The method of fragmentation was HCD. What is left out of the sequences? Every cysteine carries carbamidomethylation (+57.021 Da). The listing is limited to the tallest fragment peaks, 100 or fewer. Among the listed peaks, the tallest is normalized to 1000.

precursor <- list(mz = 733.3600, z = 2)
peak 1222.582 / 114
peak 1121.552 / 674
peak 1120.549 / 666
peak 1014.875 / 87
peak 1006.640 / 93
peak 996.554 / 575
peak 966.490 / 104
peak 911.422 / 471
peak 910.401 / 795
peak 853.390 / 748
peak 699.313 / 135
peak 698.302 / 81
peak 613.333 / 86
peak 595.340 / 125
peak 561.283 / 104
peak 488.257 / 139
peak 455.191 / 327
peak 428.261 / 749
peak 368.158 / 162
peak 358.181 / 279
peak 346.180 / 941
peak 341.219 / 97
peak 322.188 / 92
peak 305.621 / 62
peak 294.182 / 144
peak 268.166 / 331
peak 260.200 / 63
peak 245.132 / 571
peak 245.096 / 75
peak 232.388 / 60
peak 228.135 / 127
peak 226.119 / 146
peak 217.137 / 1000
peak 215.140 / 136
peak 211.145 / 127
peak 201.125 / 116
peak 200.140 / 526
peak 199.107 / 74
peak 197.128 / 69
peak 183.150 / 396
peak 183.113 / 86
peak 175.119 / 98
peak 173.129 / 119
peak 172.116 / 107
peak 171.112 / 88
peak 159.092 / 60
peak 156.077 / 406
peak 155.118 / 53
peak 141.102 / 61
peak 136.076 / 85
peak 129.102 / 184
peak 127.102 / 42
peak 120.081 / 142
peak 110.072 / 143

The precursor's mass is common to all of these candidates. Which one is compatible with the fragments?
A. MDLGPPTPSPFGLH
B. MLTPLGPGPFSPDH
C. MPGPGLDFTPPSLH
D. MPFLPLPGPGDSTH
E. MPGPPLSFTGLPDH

B, sequence MLTPLGPGPFSPDH.

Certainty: near certain
Peak assignments: 156.077 y1, 368.158 y3, 455.191 y4, 699.313 y6, 853.390 y8, 910.401 y9, 1120.549 y11, 245.132 b2, 346.180 b3, 613.333 b6, 217.137 a2, 171.112 internal-LG, 183.150 internal-PL-CO, 197.128 internal-LT-H2O, 199.107 internal-TP, 211.145 internal-PL, 215.140 internal-LT, 268.166 internal-PLG, 110.072 immonium H, 120.081 immonium F, 1121.552 y11 isotope